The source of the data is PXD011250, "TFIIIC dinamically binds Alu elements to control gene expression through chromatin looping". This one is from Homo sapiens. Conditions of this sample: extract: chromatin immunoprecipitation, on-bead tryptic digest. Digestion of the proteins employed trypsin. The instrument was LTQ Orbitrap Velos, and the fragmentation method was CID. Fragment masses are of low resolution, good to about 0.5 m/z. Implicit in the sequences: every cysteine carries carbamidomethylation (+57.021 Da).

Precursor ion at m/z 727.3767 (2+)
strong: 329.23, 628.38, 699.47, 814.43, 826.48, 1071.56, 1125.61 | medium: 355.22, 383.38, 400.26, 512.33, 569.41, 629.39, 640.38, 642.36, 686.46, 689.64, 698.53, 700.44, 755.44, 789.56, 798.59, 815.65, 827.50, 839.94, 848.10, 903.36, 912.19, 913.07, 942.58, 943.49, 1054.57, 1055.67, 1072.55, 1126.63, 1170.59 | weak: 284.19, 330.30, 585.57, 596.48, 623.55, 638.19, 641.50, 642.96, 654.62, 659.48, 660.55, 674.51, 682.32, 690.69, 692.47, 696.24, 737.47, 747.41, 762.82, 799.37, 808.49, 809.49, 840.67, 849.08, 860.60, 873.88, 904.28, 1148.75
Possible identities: {"VALVEQDAPMAPGR": "very strong, 99%"}
Modifications: none
Molecular formula: C62H104N18O20S
Error: -0.4 ppm
Share of listed intensity explained: 72%
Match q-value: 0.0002
Protein match: Progesterone receptor (PGR, P06401)
Location: 280-293
Measured neutral mass: 1452.739 Da
Explained peaks: 329.23 is y3 | 400.26 is y4 | 628.38 is y6 | 699.47 is y7 | 814.43 is y8 | 942.58 is y9 | 1071.56 is y10 | 1170.59 is y11 | 642.36 is y12++ | 284.19 is b3 | 383.38 is b4 | 512.33 is b5 | 640.38 is b6 | 755.44 is b7 | 826.48 is b8 | 1054.57 is b10 | 1125.61 is b11 | 682.32 is y7-NH3 | 737.47 is b7-H2O | 808.49 is b8-H2O | 355.22 is a4 | 629.39 is y6 iso1 | 700.44 is y7 iso1 | 827.50 is b8 iso1 | 943.49 is y9 iso1 | 1055.67 is b10 iso1 | 1072.55 is y10 iso1 | 1126.63 is b11 iso1